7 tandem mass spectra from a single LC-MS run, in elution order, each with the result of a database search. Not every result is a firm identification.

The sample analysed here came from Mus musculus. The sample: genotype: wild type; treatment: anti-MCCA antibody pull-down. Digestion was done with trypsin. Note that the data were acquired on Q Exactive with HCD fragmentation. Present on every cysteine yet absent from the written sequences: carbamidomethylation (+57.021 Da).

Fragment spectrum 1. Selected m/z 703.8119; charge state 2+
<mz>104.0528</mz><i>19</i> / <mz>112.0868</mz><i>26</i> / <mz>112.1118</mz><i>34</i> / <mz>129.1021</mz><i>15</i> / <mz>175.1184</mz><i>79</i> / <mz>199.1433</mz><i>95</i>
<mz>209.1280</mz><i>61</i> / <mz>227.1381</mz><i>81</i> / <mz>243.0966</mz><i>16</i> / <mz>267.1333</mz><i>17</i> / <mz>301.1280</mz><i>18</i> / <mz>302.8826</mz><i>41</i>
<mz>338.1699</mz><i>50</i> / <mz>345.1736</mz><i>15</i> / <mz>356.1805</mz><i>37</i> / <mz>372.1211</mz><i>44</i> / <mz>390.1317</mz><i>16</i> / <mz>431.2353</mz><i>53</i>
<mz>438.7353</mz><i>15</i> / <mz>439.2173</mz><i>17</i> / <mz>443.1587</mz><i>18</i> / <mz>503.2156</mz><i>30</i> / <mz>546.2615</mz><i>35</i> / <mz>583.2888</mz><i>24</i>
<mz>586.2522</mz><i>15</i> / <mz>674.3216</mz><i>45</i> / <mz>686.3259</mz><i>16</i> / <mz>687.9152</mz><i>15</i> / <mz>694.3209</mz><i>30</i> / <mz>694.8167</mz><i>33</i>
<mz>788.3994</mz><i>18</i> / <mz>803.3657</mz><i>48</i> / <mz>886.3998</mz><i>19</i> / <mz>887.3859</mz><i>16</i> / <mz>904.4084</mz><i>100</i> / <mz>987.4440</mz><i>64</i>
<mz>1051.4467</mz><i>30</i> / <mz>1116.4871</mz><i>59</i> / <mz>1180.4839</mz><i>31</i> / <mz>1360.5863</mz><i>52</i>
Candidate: (+26)-LSEM(ox)TEQDQQR (confidence 90%)
Monoisotopic mass: 1405.6144 Da; Share of listed intensity explained: 72%; Protein: Creatine kinase S-type, mitochondrial (Ckmt2, Q6P8J7)
What each peak is: 104.0528 [immonium M], 112.0868 [immonium R-NH3], 112.1118 [a1], 175.1184 [y1], 199.1433 [a2], 209.1280 [b2-H2O], 227.1381 [b2], 338.1699 [b3-H2O], 356.1805 [b3], 431.2353 [y3], 439.2173 [b4-CH4SO], 503.2156 [b4], 546.2615 [y4], 586.2522 [b5-H2O], 674.3216 [y5], 803.3657 [y6], 886.3998 [y7-H2O], 887.3859 [y7-NH3], 904.4084 [y7], 987.4440 [y8-CH4SO], 1051.4467 [y8], 1116.4871 [y9-CH4SO], 1180.4839 [y9]

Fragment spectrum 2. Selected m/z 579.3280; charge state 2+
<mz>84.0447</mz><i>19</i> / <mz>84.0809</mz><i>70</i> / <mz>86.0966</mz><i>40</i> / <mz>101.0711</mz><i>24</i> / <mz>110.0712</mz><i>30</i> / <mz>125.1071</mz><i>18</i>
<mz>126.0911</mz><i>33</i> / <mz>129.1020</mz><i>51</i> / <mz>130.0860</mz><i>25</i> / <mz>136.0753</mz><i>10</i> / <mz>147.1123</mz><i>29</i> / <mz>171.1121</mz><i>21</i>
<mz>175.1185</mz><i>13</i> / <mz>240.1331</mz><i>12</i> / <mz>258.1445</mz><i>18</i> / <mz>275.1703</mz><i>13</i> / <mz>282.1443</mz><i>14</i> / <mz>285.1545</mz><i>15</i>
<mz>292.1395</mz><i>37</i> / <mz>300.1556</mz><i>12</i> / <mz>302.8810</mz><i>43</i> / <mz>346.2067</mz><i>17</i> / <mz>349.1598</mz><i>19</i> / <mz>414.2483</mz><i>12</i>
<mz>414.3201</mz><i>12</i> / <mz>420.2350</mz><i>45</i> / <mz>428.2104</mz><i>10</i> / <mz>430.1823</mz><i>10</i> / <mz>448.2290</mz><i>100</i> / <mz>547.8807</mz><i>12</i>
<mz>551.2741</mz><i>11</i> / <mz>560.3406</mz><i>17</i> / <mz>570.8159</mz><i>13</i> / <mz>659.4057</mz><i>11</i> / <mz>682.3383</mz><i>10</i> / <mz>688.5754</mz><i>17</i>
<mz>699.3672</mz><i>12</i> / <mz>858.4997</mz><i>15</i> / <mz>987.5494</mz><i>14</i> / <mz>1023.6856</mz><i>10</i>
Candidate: (ac)-KEQAVTLAQK (confidence 90%)
Molecular formula: C50H88N14O17; Monoisotopic mass: 1156.6452 Da; Share of listed intensity explained: 50%; Protein: Succinate--CoA ligase [ADP-forming] subunit beta, mitochondrial (Sucla2, Q9Z2I9)
What each peak is: 84.0447 [immonium E-H2O], 84.0809 [immonium K-NH3], 86.0966 [immonium L/I], 101.0711 [immonium Q], 129.1020 [y1-H2O], 130.0860 [y1-NH3], 147.1123 [y1], 171.1121 [b1], 258.1445 [y2-NH3], 275.1703 [y2], 282.1443 [b2-H2O], 300.1556 [b2], 346.2067 [y3], 428.2104 [b3], 560.3406 [y5], 570.8159 [prec-NH3(2+)], 659.4057 [y6], 682.3383 [b6-NH3], 699.3672 [b6], 858.4997 [y8], 987.5494 [y9]

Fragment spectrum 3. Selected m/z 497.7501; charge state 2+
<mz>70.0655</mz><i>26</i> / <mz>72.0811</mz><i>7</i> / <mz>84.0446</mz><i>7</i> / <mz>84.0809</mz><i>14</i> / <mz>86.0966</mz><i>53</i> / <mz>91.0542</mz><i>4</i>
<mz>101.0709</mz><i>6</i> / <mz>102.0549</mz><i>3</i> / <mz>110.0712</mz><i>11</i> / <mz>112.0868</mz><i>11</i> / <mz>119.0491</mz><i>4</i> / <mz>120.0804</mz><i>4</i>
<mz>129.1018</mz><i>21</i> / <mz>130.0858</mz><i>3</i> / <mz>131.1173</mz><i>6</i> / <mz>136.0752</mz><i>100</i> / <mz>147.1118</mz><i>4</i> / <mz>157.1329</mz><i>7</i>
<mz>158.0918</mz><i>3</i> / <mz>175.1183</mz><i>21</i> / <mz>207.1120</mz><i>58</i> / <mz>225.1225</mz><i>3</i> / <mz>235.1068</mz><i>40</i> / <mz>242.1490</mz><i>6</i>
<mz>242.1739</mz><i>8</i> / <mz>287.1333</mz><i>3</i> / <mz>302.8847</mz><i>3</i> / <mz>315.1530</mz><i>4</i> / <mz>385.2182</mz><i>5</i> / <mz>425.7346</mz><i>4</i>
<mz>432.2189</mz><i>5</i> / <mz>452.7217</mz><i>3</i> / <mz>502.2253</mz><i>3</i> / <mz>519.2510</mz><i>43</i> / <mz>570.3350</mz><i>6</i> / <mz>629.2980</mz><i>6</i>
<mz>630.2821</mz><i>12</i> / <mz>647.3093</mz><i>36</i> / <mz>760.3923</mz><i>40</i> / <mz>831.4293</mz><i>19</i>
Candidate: YALQSQQ(deam)R (confidence 95%); or YALQSQ(deam)QR (confidence 5%)
Molecular formula: C42H67N13O15; Monoisotopic mass: 993.4880 Da; Share of listed intensity explained: 77%; Protein: 3-ketoacyl-CoA thiolase, mitochondrial (Acaa2, Q8BWT1)
What each peak is under the best match: 84.0446 [immonium Q-NH3], 86.0966 [immonium L/I], 101.0709 [immonium Q], 112.0868 [immonium R-NH3], 136.0752 [immonium Y], 158.0918 [y1-NH3], 175.1183 [y1], 207.1120 [a2], 235.1068 [b2], 242.1490 [int. LQ], 287.1333 [y2-NH3], 315.1530 [y5-H2O(2+)], 432.2189 [y3], 502.2253 [y4-NH3], 519.2510 [y4], 629.2980 [y5-H2O], 630.2821 [y5-NH3], 647.3093 [y5], 760.3923 [y6], 831.4293 [y7]

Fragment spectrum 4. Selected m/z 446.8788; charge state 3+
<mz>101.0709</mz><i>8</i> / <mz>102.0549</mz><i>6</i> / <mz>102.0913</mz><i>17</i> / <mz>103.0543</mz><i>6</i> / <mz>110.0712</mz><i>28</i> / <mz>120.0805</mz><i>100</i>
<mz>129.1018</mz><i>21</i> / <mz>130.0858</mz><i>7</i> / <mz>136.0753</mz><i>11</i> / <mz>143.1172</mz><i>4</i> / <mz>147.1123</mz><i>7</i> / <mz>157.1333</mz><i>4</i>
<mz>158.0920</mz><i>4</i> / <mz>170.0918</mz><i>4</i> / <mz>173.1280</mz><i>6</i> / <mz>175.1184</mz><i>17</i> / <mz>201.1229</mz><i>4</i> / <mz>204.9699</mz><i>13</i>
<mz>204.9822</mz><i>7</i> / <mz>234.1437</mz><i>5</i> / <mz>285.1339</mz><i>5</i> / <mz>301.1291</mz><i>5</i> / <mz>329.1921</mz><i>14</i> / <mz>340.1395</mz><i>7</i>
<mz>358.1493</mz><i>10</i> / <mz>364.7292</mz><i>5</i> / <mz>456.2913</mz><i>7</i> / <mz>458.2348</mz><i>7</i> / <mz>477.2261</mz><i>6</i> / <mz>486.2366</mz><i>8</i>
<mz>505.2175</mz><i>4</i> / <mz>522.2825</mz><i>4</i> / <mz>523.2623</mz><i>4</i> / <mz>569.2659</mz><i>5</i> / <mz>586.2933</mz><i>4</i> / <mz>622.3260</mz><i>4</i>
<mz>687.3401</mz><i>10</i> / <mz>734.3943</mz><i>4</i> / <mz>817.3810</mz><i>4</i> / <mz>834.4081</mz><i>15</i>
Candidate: FGYHFTQQ(deam)GPR (confidence 98%)
Molecular formula: C62H83N17O17; Monoisotopic mass: 1337.6153 Da; Share of listed intensity explained: 64%
What each peak is: 101.0709 [immonium Q], 110.0712 [immonium H], 120.0805 [immonium F], 136.0753 [immonium Y], 158.0920 [y1-NH3], 175.1184 [y1], 285.1339 [y5-NH3(2+)], 301.1291 [int. YH], 329.1921 [y3], 358.1493 [int. GYH], 458.2348 [y4], 477.2261 [a4], 486.2366 [y8(2+)], 505.2175 [b4], 569.2659 [y5-NH3], 586.2933 [y5], 687.3401 [y6], 817.3810 [y7-NH3], 834.4081 [y7]

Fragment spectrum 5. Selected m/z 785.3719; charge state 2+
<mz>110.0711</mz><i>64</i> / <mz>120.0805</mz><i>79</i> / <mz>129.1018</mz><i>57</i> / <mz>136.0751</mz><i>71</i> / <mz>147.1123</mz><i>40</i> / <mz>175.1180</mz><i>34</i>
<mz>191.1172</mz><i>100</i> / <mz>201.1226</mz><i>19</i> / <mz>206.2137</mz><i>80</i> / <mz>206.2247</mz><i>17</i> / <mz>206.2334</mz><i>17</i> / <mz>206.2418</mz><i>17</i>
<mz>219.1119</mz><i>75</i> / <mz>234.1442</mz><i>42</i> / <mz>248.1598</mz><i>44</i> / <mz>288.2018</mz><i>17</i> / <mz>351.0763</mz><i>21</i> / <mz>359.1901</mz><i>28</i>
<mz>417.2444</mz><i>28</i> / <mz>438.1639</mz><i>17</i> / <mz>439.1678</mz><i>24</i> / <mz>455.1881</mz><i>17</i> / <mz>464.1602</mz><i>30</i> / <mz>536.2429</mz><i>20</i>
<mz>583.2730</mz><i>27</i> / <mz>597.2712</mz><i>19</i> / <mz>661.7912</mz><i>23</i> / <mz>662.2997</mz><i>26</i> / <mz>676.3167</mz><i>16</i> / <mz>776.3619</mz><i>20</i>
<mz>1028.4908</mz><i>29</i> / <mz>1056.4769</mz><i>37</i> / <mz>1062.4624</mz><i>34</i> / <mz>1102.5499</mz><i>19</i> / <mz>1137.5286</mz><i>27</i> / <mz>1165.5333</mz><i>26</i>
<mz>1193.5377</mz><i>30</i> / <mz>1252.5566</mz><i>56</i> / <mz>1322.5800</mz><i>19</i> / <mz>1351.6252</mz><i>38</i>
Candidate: unknown

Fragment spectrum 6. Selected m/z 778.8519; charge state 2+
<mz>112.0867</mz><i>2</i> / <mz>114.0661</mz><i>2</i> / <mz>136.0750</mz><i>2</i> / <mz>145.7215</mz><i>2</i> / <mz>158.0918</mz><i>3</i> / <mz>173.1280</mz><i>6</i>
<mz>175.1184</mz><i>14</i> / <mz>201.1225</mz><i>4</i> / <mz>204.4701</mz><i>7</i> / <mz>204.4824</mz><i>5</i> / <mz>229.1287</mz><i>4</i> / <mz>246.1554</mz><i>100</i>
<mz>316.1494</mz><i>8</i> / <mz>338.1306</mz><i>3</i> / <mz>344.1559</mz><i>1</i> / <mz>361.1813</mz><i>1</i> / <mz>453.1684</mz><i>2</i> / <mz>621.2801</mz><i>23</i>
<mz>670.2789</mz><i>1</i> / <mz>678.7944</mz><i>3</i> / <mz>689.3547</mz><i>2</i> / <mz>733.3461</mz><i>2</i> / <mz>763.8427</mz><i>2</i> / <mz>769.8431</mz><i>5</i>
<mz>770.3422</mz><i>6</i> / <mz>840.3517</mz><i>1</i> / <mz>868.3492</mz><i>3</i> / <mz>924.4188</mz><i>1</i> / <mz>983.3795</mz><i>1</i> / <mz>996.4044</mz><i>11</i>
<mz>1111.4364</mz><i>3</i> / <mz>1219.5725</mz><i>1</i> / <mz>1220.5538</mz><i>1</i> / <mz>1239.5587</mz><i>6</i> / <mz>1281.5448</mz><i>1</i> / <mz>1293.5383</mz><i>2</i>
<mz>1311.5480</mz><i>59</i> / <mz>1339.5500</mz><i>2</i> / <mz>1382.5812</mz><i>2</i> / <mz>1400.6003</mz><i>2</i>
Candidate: SLDIQCEQLSDAR and a sodium ion in place of a proton (+21.982 Da), position not fixed by the fragments (confidence 90%)
Protein: Ribonuclease inhibitor (Rnh1, Q91VI7)
What each peak is: 112.0867 [immonium R-NH3], 158.0918 [y1-NH3], 173.1280 [a2], 175.1184 [y1], 201.1225 [b2], 229.1287 [y2-NH3], 246.1554 [y2], 316.1494 [int. LSD], 338.1306 [b3], 344.1559 [y3-NH3], 361.1813 [y3], 670.2789 [y11-NH3(2+)], 678.7944 [y11(2+)], 689.3547 [y6], 769.8431 [prec-H2O(2+)], 770.3422 [prec-NH3(2+)], 840.3517 [a7], 868.3492 [b7], 996.4044 [b8], 1219.5725 [y10], 1293.5383 [b11-H2O], 1311.5480 [b11], 1339.5500 [y11-NH3], 1382.5812 [b12]

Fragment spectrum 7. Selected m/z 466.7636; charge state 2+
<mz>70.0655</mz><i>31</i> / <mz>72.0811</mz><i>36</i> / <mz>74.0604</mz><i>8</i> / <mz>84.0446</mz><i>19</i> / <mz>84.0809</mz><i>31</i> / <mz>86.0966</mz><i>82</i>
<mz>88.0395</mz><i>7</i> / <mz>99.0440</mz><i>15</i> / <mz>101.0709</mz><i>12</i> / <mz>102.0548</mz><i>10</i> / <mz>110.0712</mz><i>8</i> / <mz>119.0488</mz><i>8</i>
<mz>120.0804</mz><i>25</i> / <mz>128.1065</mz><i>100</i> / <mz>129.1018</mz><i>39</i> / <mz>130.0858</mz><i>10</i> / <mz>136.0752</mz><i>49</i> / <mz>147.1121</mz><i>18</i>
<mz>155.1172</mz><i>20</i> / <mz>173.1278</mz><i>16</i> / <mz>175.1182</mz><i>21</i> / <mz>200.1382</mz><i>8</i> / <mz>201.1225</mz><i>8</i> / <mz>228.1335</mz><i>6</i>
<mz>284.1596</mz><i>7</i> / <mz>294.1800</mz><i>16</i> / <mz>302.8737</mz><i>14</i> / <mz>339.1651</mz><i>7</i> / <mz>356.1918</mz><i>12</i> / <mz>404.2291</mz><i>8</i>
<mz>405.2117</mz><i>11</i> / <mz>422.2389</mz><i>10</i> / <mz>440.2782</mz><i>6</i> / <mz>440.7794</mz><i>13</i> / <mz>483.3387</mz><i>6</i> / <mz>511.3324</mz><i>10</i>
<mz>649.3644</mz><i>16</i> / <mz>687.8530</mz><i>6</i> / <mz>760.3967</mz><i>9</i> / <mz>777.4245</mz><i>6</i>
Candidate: (ac)-LQNIQFK (confidence 90%)
Molecular formula: C43H69N11O12; Monoisotopic mass: 931.5127 Da; Share of listed intensity explained: 60%; Protein: Short-chain specific acyl-CoA dehydrogenase, mitochondrial (Acads, Q07417)
What each peak is: 84.0446 [immonium Q-NH3], 84.0809 [immonium K-NH3], 86.0966 [immonium L/I], 101.0709 [immonium Q], 120.0804 [immonium F], 128.1065 [a1], 129.1018 [y1-H2O], 130.0858 [y1-NH3], 147.1121 [y1], 200.1382 [int. NI-CO], 228.1335 [int. NI], 284.1596 [b2], 294.1800 [y2], 356.1918 [int. QNI], 404.2291 [y3-H2O], 405.2117 [y3-NH3], 422.2389 [y3], 649.3644 [y5], 760.3967 [y6-NH3], 777.4245 [y6]